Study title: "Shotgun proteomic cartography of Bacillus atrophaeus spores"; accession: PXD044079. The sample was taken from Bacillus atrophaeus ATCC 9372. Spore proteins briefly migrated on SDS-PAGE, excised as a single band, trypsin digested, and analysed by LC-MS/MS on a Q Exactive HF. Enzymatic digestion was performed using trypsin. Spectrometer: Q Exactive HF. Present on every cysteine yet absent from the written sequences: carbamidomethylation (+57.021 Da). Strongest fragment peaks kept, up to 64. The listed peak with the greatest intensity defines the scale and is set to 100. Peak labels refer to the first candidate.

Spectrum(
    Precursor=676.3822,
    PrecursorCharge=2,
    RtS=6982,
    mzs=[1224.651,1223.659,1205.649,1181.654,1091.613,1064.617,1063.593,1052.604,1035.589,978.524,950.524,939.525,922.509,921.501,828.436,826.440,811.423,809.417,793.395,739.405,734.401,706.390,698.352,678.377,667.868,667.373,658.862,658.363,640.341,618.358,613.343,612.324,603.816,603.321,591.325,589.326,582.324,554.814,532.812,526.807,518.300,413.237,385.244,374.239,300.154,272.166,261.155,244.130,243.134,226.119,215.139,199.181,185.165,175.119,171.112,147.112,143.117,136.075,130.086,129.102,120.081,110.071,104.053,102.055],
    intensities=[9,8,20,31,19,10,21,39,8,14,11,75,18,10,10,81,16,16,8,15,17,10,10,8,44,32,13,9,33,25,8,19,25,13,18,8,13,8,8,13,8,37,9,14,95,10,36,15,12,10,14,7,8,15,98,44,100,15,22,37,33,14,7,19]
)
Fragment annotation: none made
Matches: unknown
Measured neutral mass: 1350.750 Da